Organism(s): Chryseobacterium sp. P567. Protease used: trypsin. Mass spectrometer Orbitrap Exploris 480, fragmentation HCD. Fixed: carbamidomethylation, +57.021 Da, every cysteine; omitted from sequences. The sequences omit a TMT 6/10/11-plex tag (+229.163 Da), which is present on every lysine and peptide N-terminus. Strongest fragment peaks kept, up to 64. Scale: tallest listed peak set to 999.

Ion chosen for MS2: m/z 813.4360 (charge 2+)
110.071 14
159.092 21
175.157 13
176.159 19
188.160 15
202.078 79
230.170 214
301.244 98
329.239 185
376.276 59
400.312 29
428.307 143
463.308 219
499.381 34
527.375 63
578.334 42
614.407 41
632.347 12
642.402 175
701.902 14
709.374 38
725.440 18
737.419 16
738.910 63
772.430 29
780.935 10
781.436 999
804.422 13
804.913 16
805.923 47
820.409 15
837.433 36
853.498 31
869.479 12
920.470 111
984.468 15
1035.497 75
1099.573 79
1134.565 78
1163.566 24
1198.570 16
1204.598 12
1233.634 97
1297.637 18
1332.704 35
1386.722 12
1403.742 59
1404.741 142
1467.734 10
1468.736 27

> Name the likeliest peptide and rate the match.
VVVDM[+15.9949]QMDSK
ID confidence: 99%

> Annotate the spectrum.
376.276 y1, 463.308 y2, 578.334 y3, 709.374 y4, 837.433 y5, 984.468 y6, 1198.570 y8, 1297.637 y9, 329.239 b1, 428.307 b2, 527.375 b3, 642.402 b4, 1163.566 b8, 820.409 y5-NH3, 920.470 y6-CH4SO, 1035.497 y7-CH4SO, 1134.565 y8-CH4SO, 1233.634 y9-CH4SO, 725.440 b5-CH4SO, 853.498 b6-CH4SO, 301.244 a1, 400.312 a2, 499.381 a3, 614.407 a4, 781.436 p-CH4SO++, 230.170 tag ion